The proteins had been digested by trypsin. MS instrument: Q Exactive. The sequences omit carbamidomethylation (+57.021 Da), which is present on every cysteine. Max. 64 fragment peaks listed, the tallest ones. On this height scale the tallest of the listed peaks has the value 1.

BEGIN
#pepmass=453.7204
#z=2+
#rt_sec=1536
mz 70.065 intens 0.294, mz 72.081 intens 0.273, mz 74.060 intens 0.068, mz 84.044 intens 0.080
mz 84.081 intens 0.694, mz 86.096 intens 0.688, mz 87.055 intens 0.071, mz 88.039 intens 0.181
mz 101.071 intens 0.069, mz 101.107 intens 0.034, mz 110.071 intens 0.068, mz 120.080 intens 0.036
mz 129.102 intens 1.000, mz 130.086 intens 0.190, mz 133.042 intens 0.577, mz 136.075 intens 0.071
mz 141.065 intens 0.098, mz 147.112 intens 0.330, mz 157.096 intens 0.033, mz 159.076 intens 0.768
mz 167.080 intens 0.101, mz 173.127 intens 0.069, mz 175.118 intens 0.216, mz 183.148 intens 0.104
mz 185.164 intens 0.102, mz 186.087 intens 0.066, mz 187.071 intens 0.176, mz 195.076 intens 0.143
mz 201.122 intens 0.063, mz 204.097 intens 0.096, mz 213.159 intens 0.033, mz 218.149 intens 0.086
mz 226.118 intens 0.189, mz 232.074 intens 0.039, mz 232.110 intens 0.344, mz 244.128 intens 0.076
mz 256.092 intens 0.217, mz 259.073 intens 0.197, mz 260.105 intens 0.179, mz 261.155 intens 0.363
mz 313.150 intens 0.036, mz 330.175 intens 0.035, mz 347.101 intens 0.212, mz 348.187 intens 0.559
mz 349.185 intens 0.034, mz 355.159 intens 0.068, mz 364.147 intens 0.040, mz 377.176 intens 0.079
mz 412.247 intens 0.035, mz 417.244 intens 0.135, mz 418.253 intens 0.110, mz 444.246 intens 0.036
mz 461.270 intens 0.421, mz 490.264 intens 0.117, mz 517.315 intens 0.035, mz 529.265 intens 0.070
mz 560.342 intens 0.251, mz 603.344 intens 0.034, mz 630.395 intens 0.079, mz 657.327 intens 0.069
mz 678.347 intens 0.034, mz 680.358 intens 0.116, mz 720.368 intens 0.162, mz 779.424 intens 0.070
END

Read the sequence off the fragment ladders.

With a charge of 2+, the precursor at m/z 453.7204 amounts to 905.426 Da as a neutral molecule.

The y ions, taken from the C-terminus, build up from water plus a proton (19.018):
y1 147.112: +128.094 = K
y2 261.155: +114.043 = N
y3 348.187: +87.032 = S
y4 461.270: +113.083 = L/I
y5 560.342: +99.072 = V
y6 720.368: +160.026 = C(+57.02)
The last y ion falls 186.07 short of MH+, which corresponds to a gap consistent with W, or A + D, or E + G

Starting from a proton (1.007), the b series reads from the N-terminus:
b 187.071: +186.064 = a gap consistent with W, or A + D, or E + G
b 347.101: +160.030 = C(+57.02)

Reading, N- to C-terminus: <gap 186.064>CVLSNK (unresolved stretches are given as masses). Each L may be isoleucine.

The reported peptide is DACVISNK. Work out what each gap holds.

186.064: DA, 186.064 by calculation
Whole peptide: calculated 905.428 Da, measured 905.426.

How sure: 0.99
Peaks accounted for: 72.081: Imm-V, 84.081: Imm-K-NH3, 86.096: Imm-L/I, 87.055: Imm-N, 88.039: a1+, 101.107: Imm-K, 129.102: y1-H2O+, 130.086: y1-NH3+, 133.042: Imm-C(cam), 147.112: y1+, 159.076: a2+, 173.127: internal-IS-CO, 185.164: internal-VI-CO, 187.071: b2+, 201.122: internal-IS, 213.159: internal-VI, 232.074: internal-AC, 232.110: internal-CV-CO, 244.128: y2-NH3+, 260.105: internal-CV, 261.155: y2+, 330.175: y3-H2O+, 347.101: b3+, 348.187: y3+, 444.246: y4-NH3+, 461.270: y4+, 560.342: y5+, 720.368: y6+